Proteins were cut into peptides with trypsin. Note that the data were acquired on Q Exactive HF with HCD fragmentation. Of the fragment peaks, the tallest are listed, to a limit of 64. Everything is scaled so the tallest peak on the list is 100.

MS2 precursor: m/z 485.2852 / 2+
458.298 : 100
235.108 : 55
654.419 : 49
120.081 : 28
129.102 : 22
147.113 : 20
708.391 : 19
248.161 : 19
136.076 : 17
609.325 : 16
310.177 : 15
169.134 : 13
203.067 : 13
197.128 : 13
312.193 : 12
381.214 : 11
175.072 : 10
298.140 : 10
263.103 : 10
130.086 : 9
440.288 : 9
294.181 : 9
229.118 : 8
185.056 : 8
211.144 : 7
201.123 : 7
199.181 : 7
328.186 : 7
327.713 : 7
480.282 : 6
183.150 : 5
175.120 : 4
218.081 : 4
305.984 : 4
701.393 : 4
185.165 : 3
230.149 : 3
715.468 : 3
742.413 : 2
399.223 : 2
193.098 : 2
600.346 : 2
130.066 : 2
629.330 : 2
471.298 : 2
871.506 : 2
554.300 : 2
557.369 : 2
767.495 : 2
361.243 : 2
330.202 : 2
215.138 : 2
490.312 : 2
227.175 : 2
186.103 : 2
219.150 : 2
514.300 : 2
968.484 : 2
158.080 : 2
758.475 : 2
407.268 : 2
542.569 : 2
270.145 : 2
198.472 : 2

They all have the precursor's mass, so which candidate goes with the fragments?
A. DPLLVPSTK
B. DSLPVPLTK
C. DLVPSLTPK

B fits best.

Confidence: confident
Marked peaks: 129.102 = y1-H2O | 130.086 = y1-NH3 | 147.113 = y1 | 169.134 = int. PV-CO | 175.072 = a2 | 183.150 = int. LP-CO | 185.056 = b2-H2O | 197.128 = int. PV | 201.123 = int. SL | 203.067 = b2 | 211.144 = int. LP | 215.138 = int. LT | 230.149 = y2-H2O | 248.161 = y2 | 294.181 = int. PVP | 298.140 = b3-H2O | 312.193 = int. PLT | 327.713 = y6 2+ | 361.243 = y3 | 407.268 = int. LPVP | 440.288 = y4-H2O | 458.298 = y4 | 557.369 = y5 | 609.325 = b6 | 654.419 = y6